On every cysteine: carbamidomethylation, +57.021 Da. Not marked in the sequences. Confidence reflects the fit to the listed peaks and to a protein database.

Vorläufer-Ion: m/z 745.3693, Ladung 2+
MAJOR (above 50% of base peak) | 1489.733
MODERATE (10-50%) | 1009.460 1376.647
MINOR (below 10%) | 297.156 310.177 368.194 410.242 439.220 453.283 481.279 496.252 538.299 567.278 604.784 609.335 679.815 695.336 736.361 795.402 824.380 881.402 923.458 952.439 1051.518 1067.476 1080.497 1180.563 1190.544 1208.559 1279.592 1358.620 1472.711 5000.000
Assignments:
297.16,int PAQ
310.18,y2
368.19,int PAQA
410.24,b4
439.22,y3
453.28,a5
481.28,b5
496.25,int PAQAGA
538.30,b6
567.28,y4
604.78,y11^2
609.34,b7
695.34,y5
736.36,parent-H2O^2
795.40,b9
824.38,y6
881.40,y7
923.46,b10
952.44,y8
1009.46,y9
1051.52,b11
1080.50,y10
1180.56,b12
1190.54,y11-H2O
1208.56,y11
1279.59,y12
1376.65,y13
1489.73,parent
Peptide call: IPAQAGAGEQQEYK [0.99]
Mass error: +2.1 ppm
Intensity explained: 93%
Backbone bonds with an ion: 12 of 13
Order not shown by the fragments: Y13-K14

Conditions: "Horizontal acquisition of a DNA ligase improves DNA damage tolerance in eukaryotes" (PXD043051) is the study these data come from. Sample organism: Adineta vaga. Sample conditions: material: whole animal soluble protein extract. The protease used was trypsin. Instrument used: timsTOF Pro.